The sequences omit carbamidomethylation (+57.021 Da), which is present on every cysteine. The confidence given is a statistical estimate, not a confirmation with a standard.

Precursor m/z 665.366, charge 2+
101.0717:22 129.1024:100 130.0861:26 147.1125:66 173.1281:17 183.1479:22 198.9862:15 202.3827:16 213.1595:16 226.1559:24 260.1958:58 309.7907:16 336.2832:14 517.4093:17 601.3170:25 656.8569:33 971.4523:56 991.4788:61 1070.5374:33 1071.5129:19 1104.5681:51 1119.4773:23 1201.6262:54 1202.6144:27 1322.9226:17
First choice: KPLGESTEEVLK - near certain
Modifications: none; Calculated monoisotopic mass: 1328.7187 Da; Explained intensity: 73%; Cleavages seen: 6 of 11; Measured neutral mass: 1328.717 Da
Marked peaks:
m/z 129.1024: y1-H2O
m/z 130.0861: y1-NH3
m/z 147.1125: y1
m/z 213.1595: int VL
m/z 226.1559: b2
m/z 260.1958: y2
m/z 601.3170: y11^2
m/z 656.8569: p-NH3^2
m/z 971.4523: b9
m/z 991.4788: y9
m/z 1070.5374: b10
m/z 1104.5681: y10
m/z 1201.6262: y11

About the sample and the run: Digested with trypsin. Instrument | Q Exactive.